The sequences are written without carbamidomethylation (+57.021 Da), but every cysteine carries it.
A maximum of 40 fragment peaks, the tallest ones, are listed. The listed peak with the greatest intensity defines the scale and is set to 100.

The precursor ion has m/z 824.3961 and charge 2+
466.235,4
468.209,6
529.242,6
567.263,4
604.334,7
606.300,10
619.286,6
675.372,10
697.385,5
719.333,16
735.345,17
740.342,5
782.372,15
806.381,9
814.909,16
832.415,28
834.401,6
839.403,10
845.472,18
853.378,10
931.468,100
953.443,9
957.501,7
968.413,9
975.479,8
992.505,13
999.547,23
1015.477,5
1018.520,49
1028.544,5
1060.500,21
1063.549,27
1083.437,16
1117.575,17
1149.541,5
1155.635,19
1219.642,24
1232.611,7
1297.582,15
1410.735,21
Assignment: [Acetyl]-ATNSDVSVLSAEEQR (90%)
Mods: acetylation on the N-terminus
Error: +1.8 ppm
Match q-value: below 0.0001
Order not shown by the fragments: A1-S4, S10-R15
Matched peaks: 719.33 = y6, 832.42 = y7, 931.47 = y8, 1018.52 = y9, 1117.58 = y10, 1232.61 = y11

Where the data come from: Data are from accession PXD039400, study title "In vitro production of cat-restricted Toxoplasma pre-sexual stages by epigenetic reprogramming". The study covers Homo sapiens and Toxoplasma gondii RH. Conditions of this sample: strain: RH AP2XII-1 mAID / AP2XI-2 mAID; material: infected human foreskin fibroblast cells; genotype: AP2XII-1 and AP2XI-2 conditional double knockdown (auxin-inducible degron); treatment: indole-3-acetic acid (AP2 depletion); time: 48 h; medium: DMEM with 10% fetal bovine serum. The protease here was trypsin. These spectra were measured on Q Exactive HF.